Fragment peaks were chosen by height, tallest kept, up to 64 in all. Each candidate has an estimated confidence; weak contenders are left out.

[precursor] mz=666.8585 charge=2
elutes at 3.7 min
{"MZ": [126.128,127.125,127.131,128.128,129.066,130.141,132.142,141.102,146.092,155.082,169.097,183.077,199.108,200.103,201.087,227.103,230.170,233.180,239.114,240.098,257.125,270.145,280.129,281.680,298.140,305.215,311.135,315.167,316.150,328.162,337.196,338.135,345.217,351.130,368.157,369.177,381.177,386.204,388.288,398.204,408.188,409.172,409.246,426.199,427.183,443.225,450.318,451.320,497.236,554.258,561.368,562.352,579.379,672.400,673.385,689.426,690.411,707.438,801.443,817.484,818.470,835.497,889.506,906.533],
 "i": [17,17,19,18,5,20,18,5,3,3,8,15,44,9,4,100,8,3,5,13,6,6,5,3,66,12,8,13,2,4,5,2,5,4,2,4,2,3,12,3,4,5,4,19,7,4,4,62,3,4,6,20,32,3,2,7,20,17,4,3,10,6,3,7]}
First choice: [Acetyl]-SAPEAQQQK[iTRAQ8plex]
ID confidence: 0.99
Other possibilities: none in contention
Modified residues: acetylation on the N-terminus and an iTRAQ 8-plex tag on K9; Precursor mass error: +2.7 ppm; Matched intensity: 46%; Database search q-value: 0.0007; Protein: Small ribosomal subunit protein uS5 (RPS2, P25443); Neutral mass: 1331.702 Da; Order not shown by the fragments: S1-A2
Peak assignments:
298.140 → b3+
451.320 → y1+
579.379 → y2+
690.411 → y3-NH3+
562.352 → y2-NH3+
426.199 → int PEAQ
707.438 → y3+
183.077 → b2-H2O+
305.215 → whole tag
818.470 → y4-NH3+
427.183 → b4+
689.426 → y3-H2O+
906.533 → y5+
835.497 → y4+
561.368 → y2-H2O+
270.145 → a3+
409.172 → b4-H2O+
280.129 → b3-H2O+
554.258 → int PEAQQ
328.162 → int AQQ
369.177 → int APEA
201.087 → b2+
889.506 → y5-NH3+
817.484 → y4-H2O+

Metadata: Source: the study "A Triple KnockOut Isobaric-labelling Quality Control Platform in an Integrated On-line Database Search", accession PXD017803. The origin of the sample is Saccharomyces cerevisiae. Enzymatic digestion was performed using trypsin. Spectra were acquired by HCD fragmentation.